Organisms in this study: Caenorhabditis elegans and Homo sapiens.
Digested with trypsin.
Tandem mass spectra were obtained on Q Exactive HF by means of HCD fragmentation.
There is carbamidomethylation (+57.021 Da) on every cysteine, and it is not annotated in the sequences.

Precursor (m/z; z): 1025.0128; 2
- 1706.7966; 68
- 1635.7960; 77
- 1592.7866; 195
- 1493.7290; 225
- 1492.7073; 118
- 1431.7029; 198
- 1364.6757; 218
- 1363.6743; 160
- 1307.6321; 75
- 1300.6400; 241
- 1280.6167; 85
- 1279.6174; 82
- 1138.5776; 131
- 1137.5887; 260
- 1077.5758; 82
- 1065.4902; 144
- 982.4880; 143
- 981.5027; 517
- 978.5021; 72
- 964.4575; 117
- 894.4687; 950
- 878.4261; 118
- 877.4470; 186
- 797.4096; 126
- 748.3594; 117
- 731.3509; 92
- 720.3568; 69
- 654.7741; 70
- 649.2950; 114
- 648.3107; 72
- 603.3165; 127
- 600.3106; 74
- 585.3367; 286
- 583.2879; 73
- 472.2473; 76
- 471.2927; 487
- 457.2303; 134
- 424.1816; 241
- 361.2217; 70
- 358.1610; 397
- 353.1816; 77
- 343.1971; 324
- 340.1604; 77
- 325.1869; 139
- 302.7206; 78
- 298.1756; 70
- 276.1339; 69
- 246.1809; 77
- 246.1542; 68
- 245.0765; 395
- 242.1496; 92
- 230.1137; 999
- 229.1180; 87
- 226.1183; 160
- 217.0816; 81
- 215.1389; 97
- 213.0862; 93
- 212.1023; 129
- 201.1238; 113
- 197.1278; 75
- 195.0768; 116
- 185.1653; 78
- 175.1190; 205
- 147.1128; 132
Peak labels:
m/z 147.11: y1 +K
m/z 246.18: y2 +V
m/z 471.29: y4 +PQ
m/z 585.34: y5 +N
m/z 797.41: y7 +PD
m/z 894.47: y8 +P
m/z 981.50: y9 +S
m/z 1137.59: y11 +GV
m/z 1300.64: y12 +Y
m/z 1431.70: y13 +M
m/z 1635.80: y15 +GF
m/z 230.11: b2 +TQ
m/z 343.20: b3 +I
m/z 877.45: y8-NH3
m/z 212.10: b2-H2O
m/z 213.09: b2-NH3
m/z 325.19: b3-H2O
m/z 600.31: b6-H2O
m/z 731.35: b7-H2O
m/z 226.12: int(PQ)
m/z 242.15: int(QI)
m/z 276.13: int(AGF)
m/z 340.16: int(NPQ)
m/z 424.18: int(PPDN)
m/z 649.30: int(PPDNPQ)
Match: TQIAGFMYGVSPPDNPQVK 0.99
Modifications: none
Precursor error: +3.6 ppm
Matched intensity: 56%
Bonds covered: 13 of 18
Species: Caenorhabditis elegans
Precursor neutral mass: 2048.011 Da